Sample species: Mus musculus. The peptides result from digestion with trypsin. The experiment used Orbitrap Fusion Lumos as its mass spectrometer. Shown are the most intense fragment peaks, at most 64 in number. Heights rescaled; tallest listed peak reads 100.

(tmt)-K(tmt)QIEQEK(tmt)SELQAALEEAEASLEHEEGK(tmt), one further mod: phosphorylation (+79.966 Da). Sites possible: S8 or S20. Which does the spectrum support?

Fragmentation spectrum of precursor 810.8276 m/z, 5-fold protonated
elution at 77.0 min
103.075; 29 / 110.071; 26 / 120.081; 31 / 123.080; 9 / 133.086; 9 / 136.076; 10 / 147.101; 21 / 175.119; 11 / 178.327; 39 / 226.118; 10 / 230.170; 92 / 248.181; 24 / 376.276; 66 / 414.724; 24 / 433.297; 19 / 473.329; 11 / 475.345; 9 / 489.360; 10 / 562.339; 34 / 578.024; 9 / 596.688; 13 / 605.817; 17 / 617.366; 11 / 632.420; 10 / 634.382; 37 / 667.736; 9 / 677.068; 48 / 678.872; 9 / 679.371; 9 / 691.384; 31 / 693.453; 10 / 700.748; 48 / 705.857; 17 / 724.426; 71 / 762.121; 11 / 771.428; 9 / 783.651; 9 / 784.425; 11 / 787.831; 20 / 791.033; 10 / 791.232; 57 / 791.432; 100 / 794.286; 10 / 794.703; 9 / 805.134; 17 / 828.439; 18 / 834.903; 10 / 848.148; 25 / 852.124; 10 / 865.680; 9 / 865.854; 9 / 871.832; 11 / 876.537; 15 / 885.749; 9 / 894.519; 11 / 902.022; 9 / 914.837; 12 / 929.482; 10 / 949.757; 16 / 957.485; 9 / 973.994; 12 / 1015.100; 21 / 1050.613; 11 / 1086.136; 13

Ion evidence (b11^3 at 677.068, b12^3 at 700.748 and b13^3 at 724.426) fits S20, not S8. The answer is S20, corresponding to (tmt)-K(tmt)QIEQEK(tmt)SELQAALEEAEAS(ph)LEHEEGK(tmt).

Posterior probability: 99%
Assignments: y1 +K(tmt) 376.276; y2 +G 433.297; y3 +E 562.339; y4 +E 691.384; y5 +H 828.439; y5^2 414.724; y6 +E 957.485; b9^2 894.519; b9^3 596.688; b10^3 +L 634.382; b11^2 +Q 1015.100; b11^3 677.068; b12^2 +A 1050.613; b12^3 700.748; b13^2 +A 1086.136; b13^3 724.426; b14^3 +L 762.121; b15^3 +E 805.134; b16^3 +E 848.148; b17^3 +A 871.832; b18^3 +E 914.837; y9-H3PO4^2 605.817; y11-H3PO4^2 705.857; y13-H3PO4^2 834.903; precursor-H3PO4^5 791.232; imm(H) 110.071; cleaved tag 230.170; precursor-H3PO4^5 M+1 791.432